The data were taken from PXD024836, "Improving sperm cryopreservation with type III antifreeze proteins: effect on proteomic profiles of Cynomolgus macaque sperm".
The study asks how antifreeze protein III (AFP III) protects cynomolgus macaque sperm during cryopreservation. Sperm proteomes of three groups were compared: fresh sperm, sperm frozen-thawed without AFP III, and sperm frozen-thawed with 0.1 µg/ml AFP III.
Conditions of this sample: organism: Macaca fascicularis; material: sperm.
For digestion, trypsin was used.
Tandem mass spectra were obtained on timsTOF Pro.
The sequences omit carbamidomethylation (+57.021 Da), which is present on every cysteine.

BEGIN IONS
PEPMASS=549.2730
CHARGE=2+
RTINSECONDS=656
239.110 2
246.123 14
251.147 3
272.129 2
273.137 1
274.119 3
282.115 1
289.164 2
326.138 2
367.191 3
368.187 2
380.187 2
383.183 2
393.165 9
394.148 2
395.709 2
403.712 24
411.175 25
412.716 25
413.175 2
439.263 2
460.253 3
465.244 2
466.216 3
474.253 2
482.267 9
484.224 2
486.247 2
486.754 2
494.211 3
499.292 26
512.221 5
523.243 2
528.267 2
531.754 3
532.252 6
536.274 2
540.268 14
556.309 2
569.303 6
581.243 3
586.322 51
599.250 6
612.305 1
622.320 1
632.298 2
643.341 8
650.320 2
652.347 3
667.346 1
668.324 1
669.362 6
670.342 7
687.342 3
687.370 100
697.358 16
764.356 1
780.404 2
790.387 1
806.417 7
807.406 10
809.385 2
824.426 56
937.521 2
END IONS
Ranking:
1. CIHTSPLNR | low
2. CIHTSPINR | low
The I/L forms fit the peaks equally well.
Assigned peaks (best match): 239.110 -> internal HT | 246.123 -> a2 | 251.147 -> internal IH | 272.129 -> y2-NH3 | 274.119 -> b2 | 383.183 -> a3 | 393.165 -> b3-H2O | 403.712 -> y7-H2O(2+) | 411.175 -> b3 | 412.716 -> y7(2+) | 460.253 -> y8-H2O(2+) | 482.267 -> y4-NH3 | 484.224 -> a4 | 494.211 -> b4-H2O | 499.292 -> y4 | 512.221 -> b4 | 540.268 -> parent-H2O(2+) | 581.243 -> b5-H2O | 586.322 -> y5 | 599.250 -> b5 | 669.362 -> y6-H2O | 670.342 -> y6-NH3 | 687.370 -> y6 | 806.417 -> y7-H2O | 807.406 -> y7-NH3 | 809.385 -> b7 | 824.426 -> y7